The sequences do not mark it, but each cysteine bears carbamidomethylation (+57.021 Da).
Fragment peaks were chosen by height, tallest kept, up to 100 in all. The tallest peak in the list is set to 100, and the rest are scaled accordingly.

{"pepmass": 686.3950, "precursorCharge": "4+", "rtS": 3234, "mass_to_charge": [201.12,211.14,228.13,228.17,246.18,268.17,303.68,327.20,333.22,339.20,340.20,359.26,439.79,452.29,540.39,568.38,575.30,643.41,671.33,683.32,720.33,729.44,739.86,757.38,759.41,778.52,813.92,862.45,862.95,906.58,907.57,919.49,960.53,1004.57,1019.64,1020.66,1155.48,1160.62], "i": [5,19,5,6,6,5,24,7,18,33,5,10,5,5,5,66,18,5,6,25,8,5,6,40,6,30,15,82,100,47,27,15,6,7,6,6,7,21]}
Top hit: LKGVAVPIQIPIGAEDHFQGVVDLVK
ID confidence: 90%
Modified residues: none
Monoisotopic mass: 2741.5480 Da
Bonds covered: 11 of 25
Observed mass: 2741.551 Da
Stretches of unproven order: L1-V6, G13-H17, F18-Q19, G20-D23, V25-K26
Ion assignments: 862.95 -> y_16++ iso1, 862.45 -> y_16++, 568.38 -> b_6, 906.58 -> b_9, 757.38 -> y_14++, 339.20 -> int PIQ, 778.52 -> b_8, 211.14 -> int PI, 575.30 -> y_16+++, 333.22 -> b_7++, 813.92 -> y_15++, 359.26 -> y_3, 1004.57 -> y_9, 327.20 -> int GVAV, 246.18 -> y_2, 228.17 -> y_2-H2O, 729.44 -> y_7, 268.17 -> int AVP, 452.29 -> b_5-NH3, 228.13 -> int GVA

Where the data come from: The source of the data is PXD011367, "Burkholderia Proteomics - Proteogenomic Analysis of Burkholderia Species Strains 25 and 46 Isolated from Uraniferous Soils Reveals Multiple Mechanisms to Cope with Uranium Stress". The origin of the sample is Burkholderia sp. H5.7(2011). Experimental condition: strain: SRS-46; genome: SAMN08567954; material: cells; treatment: uranyl nitrate; dose: 1000 µM uranium; time: 1 day; medium: 4 M medium with 0.04% yeast extract. The proteins had been digested by trypsin. Measured on Q Exactive.